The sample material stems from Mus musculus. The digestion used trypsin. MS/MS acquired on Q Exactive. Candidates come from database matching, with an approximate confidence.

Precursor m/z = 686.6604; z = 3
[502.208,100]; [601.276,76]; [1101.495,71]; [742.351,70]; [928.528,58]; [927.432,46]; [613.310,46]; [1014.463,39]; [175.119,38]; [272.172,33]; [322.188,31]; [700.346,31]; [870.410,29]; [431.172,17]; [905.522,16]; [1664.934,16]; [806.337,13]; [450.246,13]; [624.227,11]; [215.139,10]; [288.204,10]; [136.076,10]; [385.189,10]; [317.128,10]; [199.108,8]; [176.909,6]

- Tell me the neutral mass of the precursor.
  By the relation M = (m/z − 1.00728) × 3, M is 2056.959 Da.

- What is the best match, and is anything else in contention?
  (cam)-VC(cam)NAVVSGLSSGQEYQFR, probable, 90%

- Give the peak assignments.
  136.076 is imm(Y); 175.119 is y_1+; 317.128 is b_2+; 322.188 is y_2+; 431.172 is b_3+; 450.246 is y_3+; 502.208 is b_4+; 601.276 is b_5+; 613.310 is y_4+; 700.346 is b_6+; 742.351 is y_5+; 870.410 is y_6+; 927.432 is y_7+; 1014.463 is y_8+; 1101.495 is y_9+

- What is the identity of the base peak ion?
  The peak at m/z 502.208 belongs to b_4+, i.e. the first 4 residues (VCNA), charge 1+.

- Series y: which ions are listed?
  y1, y2, y3, y4, y5, y6, y7, y8 and y9.

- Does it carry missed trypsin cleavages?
  The peptide contains none.

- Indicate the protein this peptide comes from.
  Titin (Ttn, A2ASS6), residues 26056 to 26073.